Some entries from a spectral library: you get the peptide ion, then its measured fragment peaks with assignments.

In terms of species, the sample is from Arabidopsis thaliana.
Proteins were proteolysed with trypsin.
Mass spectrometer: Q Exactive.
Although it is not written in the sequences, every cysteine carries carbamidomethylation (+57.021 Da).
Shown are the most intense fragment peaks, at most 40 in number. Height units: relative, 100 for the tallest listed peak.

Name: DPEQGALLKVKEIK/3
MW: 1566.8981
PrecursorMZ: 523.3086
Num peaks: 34
297.128 9
342.128 19 b3
478.961 17
484.965 100 y13³⁺
494.272 8
512.271 9
517.344 18 y4
549.870 59 y10²⁺
569.307 21
588.341 9
593.335 6
605.387 60 y11-NH3²⁺
613.899 46 y11²⁺
616.410 29 y5
633.276 13
645.317 16
660.890 17
669.416 66 y12-H2O²⁺
678.415 68 y12²⁺
683.414 9
693.411 21
711.387 16
736.369 32
744.493 32 y6
758.409 6
780.440 12
807.374 10 b8-NH3
839.541 9
857.583 24 y7
892.478 10
970.664 12 y8
1024.526 36
1098.731 13 y10
1137.615 33
Estimated confidence: confident, 99%